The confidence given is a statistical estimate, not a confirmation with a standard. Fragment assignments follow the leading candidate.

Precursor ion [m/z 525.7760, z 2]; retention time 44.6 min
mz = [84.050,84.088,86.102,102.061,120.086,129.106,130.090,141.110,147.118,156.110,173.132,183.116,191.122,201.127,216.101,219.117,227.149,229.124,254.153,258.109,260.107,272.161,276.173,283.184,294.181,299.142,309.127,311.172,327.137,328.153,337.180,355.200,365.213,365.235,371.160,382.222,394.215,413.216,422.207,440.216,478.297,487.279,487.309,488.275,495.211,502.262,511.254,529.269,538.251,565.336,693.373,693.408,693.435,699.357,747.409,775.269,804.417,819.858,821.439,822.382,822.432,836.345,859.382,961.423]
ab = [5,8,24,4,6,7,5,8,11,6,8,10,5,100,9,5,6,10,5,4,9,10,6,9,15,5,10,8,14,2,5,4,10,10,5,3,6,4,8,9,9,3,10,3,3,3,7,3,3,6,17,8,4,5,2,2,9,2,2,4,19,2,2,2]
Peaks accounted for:
y1-NH3	130.09
y1	147.12
a2	201.13
internal-GAS	216.10
b2	229.12
internal-ASL-H2O	254.15
internal-EGA	258.11
internal-ASL	272.16
y2-H2O	276.17
y2	294.18
y3	365.21
y4	478.30
y5	565.34
y7	693.41
y8-H2O	804.42
y8	822.43
What it could be: {"DLEGASLAFK": 0.99}
Error: -1.8 ppm; Intensity explained: 45%; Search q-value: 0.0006

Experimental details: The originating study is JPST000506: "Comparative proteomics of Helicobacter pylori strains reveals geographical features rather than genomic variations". Sample conditions: organism: Helicobacter pylori. The protease used was trypsin.